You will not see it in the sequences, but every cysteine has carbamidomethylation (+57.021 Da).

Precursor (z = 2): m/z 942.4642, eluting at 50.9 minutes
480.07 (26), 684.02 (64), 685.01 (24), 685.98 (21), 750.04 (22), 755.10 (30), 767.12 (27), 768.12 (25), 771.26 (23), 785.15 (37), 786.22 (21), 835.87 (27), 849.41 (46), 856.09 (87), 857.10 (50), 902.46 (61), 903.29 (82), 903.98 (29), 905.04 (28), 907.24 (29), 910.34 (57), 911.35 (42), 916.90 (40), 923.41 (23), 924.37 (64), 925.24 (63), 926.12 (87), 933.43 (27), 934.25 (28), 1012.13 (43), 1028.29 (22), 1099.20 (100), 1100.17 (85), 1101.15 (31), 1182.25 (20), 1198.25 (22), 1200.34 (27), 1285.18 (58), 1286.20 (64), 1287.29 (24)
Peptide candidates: {"VSGQNLSVSGVTAGFGEM(ox)K": "99%"}
Chemical formula: C79H130N22O29S | Calculated mass: 1882.9095 Da | Precursor mass error: +2.3 ppm | Intensity explained: 47% | Bonds covered: 9 of 18 | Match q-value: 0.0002 | Observed mass: 1882.914 Da
Ions assigned:
y4 480.07
y6 684.02
y7 755.10
y8 856.09
y10 1012.13
y11 1099.20
y12 1198.25
y13 1285.18
y17²⁺ 849.41
b8 785.15
b11 1028.29
b13 1200.34
b8-H2O 767.12
parent-H2O²⁺ 933.43
y6 isotope 685.01
b8 isotope 786.22
y8 isotope 857.10
y11 isotope 1100.17

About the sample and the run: The protein sample was treated with trypsin for digestion. Note that fragmentation was by CID. Fragment m/z values are accurate only to about 0.5.